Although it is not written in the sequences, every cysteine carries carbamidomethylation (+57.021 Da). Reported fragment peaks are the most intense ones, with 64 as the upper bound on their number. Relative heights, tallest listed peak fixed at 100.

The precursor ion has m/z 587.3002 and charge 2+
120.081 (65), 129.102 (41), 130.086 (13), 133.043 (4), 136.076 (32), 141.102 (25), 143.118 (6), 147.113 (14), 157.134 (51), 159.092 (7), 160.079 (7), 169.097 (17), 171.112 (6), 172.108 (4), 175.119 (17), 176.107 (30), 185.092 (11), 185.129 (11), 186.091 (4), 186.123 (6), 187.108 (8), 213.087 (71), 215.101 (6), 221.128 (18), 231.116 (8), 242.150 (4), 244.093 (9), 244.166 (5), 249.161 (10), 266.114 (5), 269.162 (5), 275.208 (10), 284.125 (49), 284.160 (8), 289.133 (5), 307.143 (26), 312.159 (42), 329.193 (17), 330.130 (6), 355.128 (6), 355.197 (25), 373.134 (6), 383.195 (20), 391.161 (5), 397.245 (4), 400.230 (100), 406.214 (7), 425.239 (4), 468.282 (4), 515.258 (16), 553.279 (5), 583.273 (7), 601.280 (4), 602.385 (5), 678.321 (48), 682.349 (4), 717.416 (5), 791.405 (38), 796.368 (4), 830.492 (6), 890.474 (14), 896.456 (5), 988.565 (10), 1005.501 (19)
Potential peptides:
- APDVIYDAPGR, 99%
Calculated mass: 1172.5826 Da | Precursor mass error: +2.8 ppm | Matched intensity: 42% | Bond coverage: 8 of 10 | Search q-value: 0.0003 | Protein match: Extracellular solute-binding lipoprotein, putative (TDE_1283, Q73N72) | Protein positions: 92-102 | Precursor neutral mass: 1172.586 Da
Peak identities:
400.230: y(4)
284.125: b(3)
678.321: y(6)
791.405: y(7)
136.076: Y immonium
141.102: a(2)
355.197: a(4)
383.195: b(4)
1005.501: y(9)
169.097: b(2)
175.119: y(1)
329.193: y(3)
515.258: y(5)
890.474: y(8)
266.114: b(3)-H2O
425.239: int(PDVI)

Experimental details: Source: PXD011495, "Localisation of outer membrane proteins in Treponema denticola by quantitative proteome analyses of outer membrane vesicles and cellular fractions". Organism of origin: Treponema denticola ATCC 35405. Proteins were subjected to digestion with trypsin. Note that the data were acquired on Q Exactive with HCD fragmentation.